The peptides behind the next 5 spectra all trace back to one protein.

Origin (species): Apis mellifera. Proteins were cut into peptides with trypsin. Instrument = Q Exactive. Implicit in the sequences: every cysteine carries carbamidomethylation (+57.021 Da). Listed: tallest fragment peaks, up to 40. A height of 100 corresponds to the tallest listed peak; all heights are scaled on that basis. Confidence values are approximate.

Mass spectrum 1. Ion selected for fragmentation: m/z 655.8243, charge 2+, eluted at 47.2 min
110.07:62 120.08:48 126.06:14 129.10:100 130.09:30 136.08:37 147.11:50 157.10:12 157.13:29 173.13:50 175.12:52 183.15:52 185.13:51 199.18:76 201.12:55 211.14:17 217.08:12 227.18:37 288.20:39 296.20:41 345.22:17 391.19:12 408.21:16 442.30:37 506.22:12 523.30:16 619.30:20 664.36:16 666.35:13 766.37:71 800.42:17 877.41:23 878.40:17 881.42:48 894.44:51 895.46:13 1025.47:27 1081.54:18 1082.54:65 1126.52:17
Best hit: LATMQFLDESR
Certainty: firm, 99%
Other possibilities: n/a
Peak labels: y6 766.37; y1 175.12; b2 185.13; y7 894.44; immonium F 120.08; a2 157.13; y8 1025.47; y7-NH3 877.41; y5 619.30; y9 1126.52; y4 506.22; y3 391.19

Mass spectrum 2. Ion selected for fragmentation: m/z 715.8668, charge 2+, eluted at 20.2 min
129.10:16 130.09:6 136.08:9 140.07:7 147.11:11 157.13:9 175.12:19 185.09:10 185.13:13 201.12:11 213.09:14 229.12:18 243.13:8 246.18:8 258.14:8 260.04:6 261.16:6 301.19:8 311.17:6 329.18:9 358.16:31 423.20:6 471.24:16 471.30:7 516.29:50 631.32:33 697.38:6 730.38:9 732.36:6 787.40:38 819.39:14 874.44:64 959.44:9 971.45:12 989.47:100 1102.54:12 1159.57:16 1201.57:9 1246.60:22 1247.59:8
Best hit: IASGIDSGVDGAAAAR
Certainty: firm, 99%
Other possibilities: n/a
Peak labels: y11 989.47; y10 874.44; y6 516.29; y9 787.40; y7 631.32; y14 1246.60; y1 175.12; int. ID 229.12; y13 1159.57; b2 185.13; y12 1102.54; y11-H2O 971.45; int. ID-CO 201.12; b4 329.18; a2 157.13; y8 730.38; int. SGI 258.14; a4 301.19; b4-H2O 311.17

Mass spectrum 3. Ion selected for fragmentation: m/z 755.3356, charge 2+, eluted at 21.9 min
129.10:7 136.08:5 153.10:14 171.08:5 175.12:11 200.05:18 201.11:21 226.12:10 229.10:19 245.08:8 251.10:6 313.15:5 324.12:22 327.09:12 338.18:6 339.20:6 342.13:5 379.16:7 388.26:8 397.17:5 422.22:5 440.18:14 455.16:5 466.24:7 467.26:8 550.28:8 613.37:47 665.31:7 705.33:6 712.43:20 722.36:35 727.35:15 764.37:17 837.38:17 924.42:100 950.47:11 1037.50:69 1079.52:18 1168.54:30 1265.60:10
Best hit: EDPMLSDQQQYR
Certainty: firm, 99%
Other possibilities: n/a
Peak labels: y7 924.42; y8 1037.50; y5 722.36; y9 1168.54; b3-H2O 324.12; int. PM-CO 201.11; int. PM 229.10; y6 837.38; y1 175.12; y10 1265.60; b2 245.08; y3 466.24; y5-NH3 705.33; y2 338.18; immonium Y 136.08; b4-H2O 455.16; b3 342.13
Likely co-fragmented peptide: VSSGVESVVDGASSTK, 2+, precursor 754.87. Ions: y4 422.22; y6 550.28; y7 665.31; y8 764.37; y11 1079.52

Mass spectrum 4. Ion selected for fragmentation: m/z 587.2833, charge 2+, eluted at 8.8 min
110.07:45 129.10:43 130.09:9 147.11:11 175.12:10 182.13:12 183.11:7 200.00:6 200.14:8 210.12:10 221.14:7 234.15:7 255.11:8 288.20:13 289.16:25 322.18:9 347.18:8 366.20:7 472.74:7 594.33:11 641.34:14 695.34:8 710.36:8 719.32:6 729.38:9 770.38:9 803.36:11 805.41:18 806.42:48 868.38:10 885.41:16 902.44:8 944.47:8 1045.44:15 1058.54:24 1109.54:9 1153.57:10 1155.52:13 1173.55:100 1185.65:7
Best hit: DRVGEAAADGGR
Certainty: firm, 99%
Other possibilities: n/a
Peak labels: y3 289.16; y11 1058.54; b9 885.41; y9 803.36; y1 175.12; b9-NH3 868.38; b8 770.38; b2-NH3 255.11; y10 902.44

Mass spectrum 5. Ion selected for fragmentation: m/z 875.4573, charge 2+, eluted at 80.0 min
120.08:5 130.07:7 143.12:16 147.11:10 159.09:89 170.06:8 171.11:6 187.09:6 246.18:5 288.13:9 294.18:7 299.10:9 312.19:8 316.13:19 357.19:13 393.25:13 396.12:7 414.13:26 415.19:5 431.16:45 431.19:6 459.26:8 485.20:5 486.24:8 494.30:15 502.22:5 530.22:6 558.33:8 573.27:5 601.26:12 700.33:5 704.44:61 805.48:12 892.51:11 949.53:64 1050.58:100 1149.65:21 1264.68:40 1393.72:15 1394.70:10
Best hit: AVWEDVTGSTPLTFVK
Certainty: firm, 99%
Other possibilities: n/a
Peak labels: y10 1050.58; immonium W 159.09; y9 949.53; y6 704.44; int. WED 431.16; y12 1264.68; y11 1149.65; int. WE 316.13; a2 143.12; y4 494.30; y13 1393.72; y3 393.25; b3 357.19; b5 601.26; y7 805.48; y8 892.51; y1 147.11; int. WE-CO 288.13; int. PLTF 459.26; int. PLTFV 558.33; b4 486.24; int. VWED 530.22; b2 171.11; b6 700.33; y2 246.18; immonium F 120.08; a5 573.27

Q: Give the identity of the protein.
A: Microtubule-associated protein futsch isoform X1 (LOC409051, A0A7M7L2Y3).